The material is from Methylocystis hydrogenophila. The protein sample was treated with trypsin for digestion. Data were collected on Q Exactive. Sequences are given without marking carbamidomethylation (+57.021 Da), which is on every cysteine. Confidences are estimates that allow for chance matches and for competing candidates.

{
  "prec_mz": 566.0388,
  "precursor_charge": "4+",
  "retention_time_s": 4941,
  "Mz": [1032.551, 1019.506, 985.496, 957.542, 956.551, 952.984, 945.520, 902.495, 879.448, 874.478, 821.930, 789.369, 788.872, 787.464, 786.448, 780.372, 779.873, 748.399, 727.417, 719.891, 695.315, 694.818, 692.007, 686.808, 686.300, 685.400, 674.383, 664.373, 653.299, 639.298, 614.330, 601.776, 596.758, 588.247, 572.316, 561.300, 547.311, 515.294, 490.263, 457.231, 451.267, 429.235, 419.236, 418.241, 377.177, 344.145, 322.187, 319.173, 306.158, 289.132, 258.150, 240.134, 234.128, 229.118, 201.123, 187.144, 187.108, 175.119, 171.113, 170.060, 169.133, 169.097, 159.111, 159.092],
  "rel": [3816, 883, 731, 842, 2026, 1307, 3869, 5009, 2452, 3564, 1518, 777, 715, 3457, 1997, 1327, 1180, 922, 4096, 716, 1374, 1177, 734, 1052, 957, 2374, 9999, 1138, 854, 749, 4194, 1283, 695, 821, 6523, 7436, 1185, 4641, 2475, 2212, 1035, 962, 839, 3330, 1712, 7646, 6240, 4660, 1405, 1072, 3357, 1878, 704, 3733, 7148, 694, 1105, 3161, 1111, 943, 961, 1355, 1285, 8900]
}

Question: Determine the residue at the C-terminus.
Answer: Arginine (R)

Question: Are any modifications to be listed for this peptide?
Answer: No reportable modification.

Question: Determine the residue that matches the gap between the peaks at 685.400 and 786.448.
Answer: Difference 101.048, in line with threonine (T) (residue mass 101.048).

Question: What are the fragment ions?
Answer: 175.119 = y1, 319.173 = y3, 418.241 = y4, 515.294 = y5, 258.150 = y5 2+, 572.316 = y6, 685.400 = y7, 786.448 = y8, 956.551 = y10, 547.311 = y11 2+, 719.891 = y14 2+, 748.399 = y15 2+, 821.930 = y16 2+, 879.448 = y17 2+, 952.984 = y18 2+, 171.113 = b2, 653.299 = b11 2+, 788.872 = b14 2+, 779.873 = b14-H2O 2+, 159.092 = imm(W), 780.372 = b14-H2O 2+ isotope, 789.369 = b14 2+ isotope

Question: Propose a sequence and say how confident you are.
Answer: GLWFDFGHAHHGLTLGPVSGR [99%]

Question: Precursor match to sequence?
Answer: The theoretical value, m/z 566.0395, yields a relative error of -1.3 ppm.